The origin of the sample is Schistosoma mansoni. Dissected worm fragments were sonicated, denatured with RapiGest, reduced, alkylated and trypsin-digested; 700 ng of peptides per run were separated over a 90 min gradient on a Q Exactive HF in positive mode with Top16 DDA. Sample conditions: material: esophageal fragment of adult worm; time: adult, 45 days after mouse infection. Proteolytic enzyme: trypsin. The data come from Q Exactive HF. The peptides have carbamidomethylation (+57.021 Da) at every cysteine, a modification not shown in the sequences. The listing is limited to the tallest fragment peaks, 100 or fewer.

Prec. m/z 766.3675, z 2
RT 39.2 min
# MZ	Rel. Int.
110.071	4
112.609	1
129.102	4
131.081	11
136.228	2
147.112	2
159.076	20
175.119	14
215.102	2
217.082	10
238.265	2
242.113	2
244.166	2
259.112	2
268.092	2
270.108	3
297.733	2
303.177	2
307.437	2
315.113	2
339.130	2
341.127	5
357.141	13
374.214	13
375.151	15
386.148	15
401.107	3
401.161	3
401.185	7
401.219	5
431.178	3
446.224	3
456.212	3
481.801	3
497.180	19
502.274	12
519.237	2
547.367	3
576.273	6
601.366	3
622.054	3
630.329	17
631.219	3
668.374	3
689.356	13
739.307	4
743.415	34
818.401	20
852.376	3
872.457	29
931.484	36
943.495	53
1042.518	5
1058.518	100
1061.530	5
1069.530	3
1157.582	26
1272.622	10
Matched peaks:
y1	175.119
y2	303.177
y3	374.214
y4	502.274
y5	630.329
y6	743.415
y7	872.457
y8	943.495
y9	1058.518
y10	1157.582
y11	1272.622
b2	159.076
b4	375.151
b3-H2O	242.113
b4-H2O	357.141
b5-H2O	456.212
a2	131.081
internal DV	215.102
internal TD	217.082
internal TDVD	431.178
Best candidate: SATDVDAELQQAQR (0.99)
Formula: C61H102N20O26 | Calculated mass: 1530.7274 Da | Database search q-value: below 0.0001 | Precursor neutral mass: 1530.720 Da